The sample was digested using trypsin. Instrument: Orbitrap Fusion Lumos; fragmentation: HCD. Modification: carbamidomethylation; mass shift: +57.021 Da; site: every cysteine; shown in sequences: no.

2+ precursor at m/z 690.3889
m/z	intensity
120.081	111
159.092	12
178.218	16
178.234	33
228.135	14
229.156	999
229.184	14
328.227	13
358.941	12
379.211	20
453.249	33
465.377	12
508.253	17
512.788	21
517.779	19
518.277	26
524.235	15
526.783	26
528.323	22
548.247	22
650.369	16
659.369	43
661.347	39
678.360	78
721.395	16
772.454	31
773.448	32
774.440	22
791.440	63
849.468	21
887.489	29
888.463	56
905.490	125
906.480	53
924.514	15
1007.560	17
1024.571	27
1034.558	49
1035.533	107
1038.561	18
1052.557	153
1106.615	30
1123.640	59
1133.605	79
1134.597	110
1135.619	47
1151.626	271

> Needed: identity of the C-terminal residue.
L/I = leucine or isoleucine.

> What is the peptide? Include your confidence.
QHLEGILNFVPL - confident, 99%

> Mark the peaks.
229.156: y2, 328.227: y3, 379.211: b3, 508.253: b4, 678.360: b6, 791.440: b7, 905.490: b8, 453.249: b8(2+), 1052.557: b9, 526.783: b9(2+), 1151.626: b10, 548.247: b5-NH3, 888.463: b8-NH3, 1035.533: b9-NH3, 517.779: b9-H2O(2+), 1133.605: b10-H2O, 1134.597: b10-NH3, 650.369: a6, 228.135: internal LN, 120.081: F immonium

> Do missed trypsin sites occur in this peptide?
Missed cleavages: none.

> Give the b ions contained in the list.
b3, b4, b6, b7, b8, b9 and b10.